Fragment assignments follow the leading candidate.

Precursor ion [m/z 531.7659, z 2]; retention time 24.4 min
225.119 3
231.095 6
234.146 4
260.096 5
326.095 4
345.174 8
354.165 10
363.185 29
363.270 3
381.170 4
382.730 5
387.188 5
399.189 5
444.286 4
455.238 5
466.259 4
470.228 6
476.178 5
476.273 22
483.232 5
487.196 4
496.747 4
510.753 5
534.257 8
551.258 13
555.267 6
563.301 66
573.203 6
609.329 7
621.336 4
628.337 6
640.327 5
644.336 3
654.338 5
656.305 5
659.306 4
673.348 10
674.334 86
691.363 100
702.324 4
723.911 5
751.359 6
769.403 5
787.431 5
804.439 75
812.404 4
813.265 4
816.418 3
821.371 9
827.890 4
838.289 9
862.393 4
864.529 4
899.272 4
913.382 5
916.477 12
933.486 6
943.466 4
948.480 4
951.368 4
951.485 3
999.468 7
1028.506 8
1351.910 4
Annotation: y(3) = 363.185, y(4) = 476.273, y(5) = 563.301, y(6) = 691.363, y(7) = 804.439, y(8) = 933.486, y(3)-H2O = 345.174, y(6)-H2O = 673.348, y(6)-NH3 = 674.334, y(7)-NH3 = 787.431, y(8)-NH3 = 916.477, b(3)-H2O = 354.165, a(2) = 231.095
Match: EEIQSISEK, secure
Elemental formula: C44H75N11O19 | Mass error: -6.4 ppm | Matched intensity: 63% | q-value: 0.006 | Protein: Uridylate-specific endoribonuclease (ENDOU, P21128)

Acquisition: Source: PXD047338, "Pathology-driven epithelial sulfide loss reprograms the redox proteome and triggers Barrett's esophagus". Source organism: Homo sapiens. Protease used: trypsin. For these measurements the instrument was timsTOF Pro 2.